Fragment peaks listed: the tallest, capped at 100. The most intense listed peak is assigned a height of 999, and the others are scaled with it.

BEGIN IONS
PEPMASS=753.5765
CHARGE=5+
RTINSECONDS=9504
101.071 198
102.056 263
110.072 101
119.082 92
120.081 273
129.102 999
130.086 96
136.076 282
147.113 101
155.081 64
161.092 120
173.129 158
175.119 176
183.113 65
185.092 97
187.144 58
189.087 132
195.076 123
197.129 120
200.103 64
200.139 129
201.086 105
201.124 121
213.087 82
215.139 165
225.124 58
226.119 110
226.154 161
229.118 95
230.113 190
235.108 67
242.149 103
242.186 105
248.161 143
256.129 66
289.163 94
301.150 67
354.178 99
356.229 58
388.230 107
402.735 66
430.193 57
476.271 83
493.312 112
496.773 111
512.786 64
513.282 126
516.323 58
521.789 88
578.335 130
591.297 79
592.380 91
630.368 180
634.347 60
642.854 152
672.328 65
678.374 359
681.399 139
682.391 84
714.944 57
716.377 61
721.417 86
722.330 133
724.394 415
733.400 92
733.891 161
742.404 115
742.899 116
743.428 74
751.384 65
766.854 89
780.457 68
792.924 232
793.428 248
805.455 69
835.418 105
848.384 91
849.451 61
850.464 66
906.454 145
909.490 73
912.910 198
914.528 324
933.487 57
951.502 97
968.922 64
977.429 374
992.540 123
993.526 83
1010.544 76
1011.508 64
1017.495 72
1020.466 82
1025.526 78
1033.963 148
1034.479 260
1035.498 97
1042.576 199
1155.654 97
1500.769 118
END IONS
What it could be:
1) LKNSC(+57.02)ISEEERDAYEELLTQAEIQGNINKVNR (0.99)
Calculated mass: 3762.8483 Da
Precursor mass error: -0.6 ppm
Bonds covered: 20 of 31
Species: Homo sapiens
Ions assigned: 101.071: immonium Q; 102.056: immonium E; 136.076: immonium Y; 175.119: y1; 242.186: b2; 289.163: y2; 301.150: int. TQA; 356.229: b3; 388.230: y3; 430.193: int. TQAE; 513.282: y9-NH3^2; 516.323: y4; 521.789: y9^2; 578.335: y10^2; 630.368: y5; 634.347: y11-NH3^2; 642.854: y11^2; 678.374: y12^2; 716.377: b6; 722.330: b12-H2O^2; 733.400: y13-H2O^2; 733.891: y13-NH3^2; 742.404: y13^2; 742.899: y13^2 iso1; 766.854: b13^2; 792.924: y14^2; 793.428: y14^2 iso1; 848.384: b14^2; 912.910: b15^2; 914.528: y8; 968.922: b16-NH3^2; 977.429: b16^2; 1033.963: b17^2; 1042.576: y9; 1155.654: y10

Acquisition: The sample was prepared from Homo sapiens. Recorded for this sample: material: peripheral blood mononuclear cells; treatment: untreated control; extract: cytoplasmic proteins; method: LC-MS/MS, Q Exactive. Cleaved with trypsin. For these spectra the fragmentation method was HCD.